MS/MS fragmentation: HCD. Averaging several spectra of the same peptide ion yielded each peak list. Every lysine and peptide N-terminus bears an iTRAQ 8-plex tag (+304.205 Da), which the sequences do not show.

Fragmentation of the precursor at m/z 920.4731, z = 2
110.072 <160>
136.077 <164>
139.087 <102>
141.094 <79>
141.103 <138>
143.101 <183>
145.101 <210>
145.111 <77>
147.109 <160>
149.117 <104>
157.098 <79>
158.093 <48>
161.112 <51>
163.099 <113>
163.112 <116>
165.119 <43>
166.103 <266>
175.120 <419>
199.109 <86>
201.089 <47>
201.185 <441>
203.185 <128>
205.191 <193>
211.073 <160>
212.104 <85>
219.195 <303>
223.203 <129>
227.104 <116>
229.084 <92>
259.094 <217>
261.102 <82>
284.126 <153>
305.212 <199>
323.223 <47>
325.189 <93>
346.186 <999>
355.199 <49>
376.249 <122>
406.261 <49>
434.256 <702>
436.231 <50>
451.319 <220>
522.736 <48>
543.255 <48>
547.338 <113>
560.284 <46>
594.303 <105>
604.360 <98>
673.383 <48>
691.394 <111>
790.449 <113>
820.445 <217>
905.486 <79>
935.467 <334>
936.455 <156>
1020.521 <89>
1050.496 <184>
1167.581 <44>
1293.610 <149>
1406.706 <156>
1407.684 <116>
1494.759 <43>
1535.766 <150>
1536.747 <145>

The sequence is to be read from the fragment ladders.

The precursor m/z of 920.4731 at charge 2+ translates to a neutral mass of 1838.932 Da.

y series read C-terminus first; origin at water plus a proton (19.018):
y1 175.120: +156.102 = R
y3 346.186: +171.066 = tentatively G + N, order unknown
y5 560.284: +214.098 = tentatively D + V, order unknown
y6 673.383: +113.099 = L/I
y7 820.445: +147.062 = F
y8 935.467: +115.022 = D
y9 1050.496: +115.029 = maybe D
y? 1293.610: +243.114 = tentatively G + W, or R + S, order unknown
y? 1406.706: +113.096 = L/I
Between the last y ion and the whole peptide (MH+): 433.23 = E with the terminal +304.21

b series, N-terminal end first, starting from the mass of a proton (1.007):
b1 434.256: +433.249 = E with the terminal +304.21
b2 547.338: +113.082 = L/I
b3 604.360: +57.022 = G
b4 691.394: +87.034 = S
b5 790.449: +99.055 = V
b6 905.486: +115.037 = maybe D
b7 1020.521: +115.035 = D
b8 1167.581: +147.060 = F
b? 1494.759: +327.178 = an unread stretch
Interval from the last b ion to the full peptide (MH+ less H2O): 327.17 = an unread stretch

These steps get as far as ELGSV<gap 115.037>DFL<gap 214.098><gap 171.066>R, leaving the gaps open. Any L could be I.

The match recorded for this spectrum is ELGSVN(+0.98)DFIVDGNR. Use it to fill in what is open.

- N(+0.98): calculated 115.027, observed 115.037
- VD: calculated 214.095, observed 214.098
- GN: calculated 171.064, observed 171.066
Peptide mass: 1838.932 Da (calculated).

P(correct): 99%
Fragment annotation: 158.093 [y1-NH3], 175.120 [y1], 305.212 [cleaved tag], 346.186 [y3], 406.261 [a1], 434.256 [b1], 543.255 [y5-NH3], 547.338 [b2], 560.284 [y5], 604.360 [b3], 673.383 [y6], 691.394 [b4], 790.449 [b5], 820.445 [y7], 905.486 [b6], 935.467 [y8], 936.455 [y8 iso1], 1020.521 [b7], 1050.496 [y9], 1167.581 [b8], 1293.610 [y12], 1406.706 [y13], 1494.759 [b11]